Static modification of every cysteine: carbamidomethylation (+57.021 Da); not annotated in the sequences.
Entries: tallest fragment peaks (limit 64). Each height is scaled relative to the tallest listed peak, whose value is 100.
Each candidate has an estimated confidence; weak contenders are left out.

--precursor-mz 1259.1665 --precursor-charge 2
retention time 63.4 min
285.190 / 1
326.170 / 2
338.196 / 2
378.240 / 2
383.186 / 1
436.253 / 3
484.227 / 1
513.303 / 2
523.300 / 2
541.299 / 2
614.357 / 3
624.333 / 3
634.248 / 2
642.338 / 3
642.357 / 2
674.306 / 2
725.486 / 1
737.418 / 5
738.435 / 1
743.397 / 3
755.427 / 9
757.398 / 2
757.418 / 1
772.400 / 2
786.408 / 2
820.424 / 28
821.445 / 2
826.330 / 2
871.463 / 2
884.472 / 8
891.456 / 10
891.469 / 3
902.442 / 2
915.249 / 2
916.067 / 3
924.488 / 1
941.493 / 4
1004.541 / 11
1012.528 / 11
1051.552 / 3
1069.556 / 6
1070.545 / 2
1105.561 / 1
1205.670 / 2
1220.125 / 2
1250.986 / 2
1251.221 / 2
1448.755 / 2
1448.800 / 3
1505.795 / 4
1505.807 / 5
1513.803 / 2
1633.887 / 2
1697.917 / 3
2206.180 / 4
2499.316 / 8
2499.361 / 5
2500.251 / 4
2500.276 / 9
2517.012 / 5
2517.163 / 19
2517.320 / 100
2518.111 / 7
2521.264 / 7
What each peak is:
y(4) 436.253
a(6) 513.303
b(6) 541.299
b(7)-H2O 624.333
b(7) 642.338
b(8)-H2O 737.418
b(8) 755.427
y(8) 820.424
b(9) 884.472
y(9) 891.456
b(10) 941.493
y(10) 1004.541
b(11) 1012.528
b(12)-H2O 1051.552
b(12) 1069.556
y(14) 1448.800
y(15) 1505.795
b(16) 1513.803
y(17) 1633.887
b(18) 1697.917
prec 2517.320
What it could be:
- AAGLVETLQ(+0.98)GAGPFTVLAPTDAAFAK | 90%
Mods: deamidation on Q9
Formula: C115H181N27O36
Calculated mass: 2516.3163 Da
Error: +0.9 ppm
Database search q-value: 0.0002
Measured neutral mass: 2516.318 Da

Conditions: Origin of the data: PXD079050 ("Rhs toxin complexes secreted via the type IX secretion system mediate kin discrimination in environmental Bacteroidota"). The sample was taken from Chryseobacterium nematophagum. Digestion: trypsin. The peptides were measured on timsTOF HT.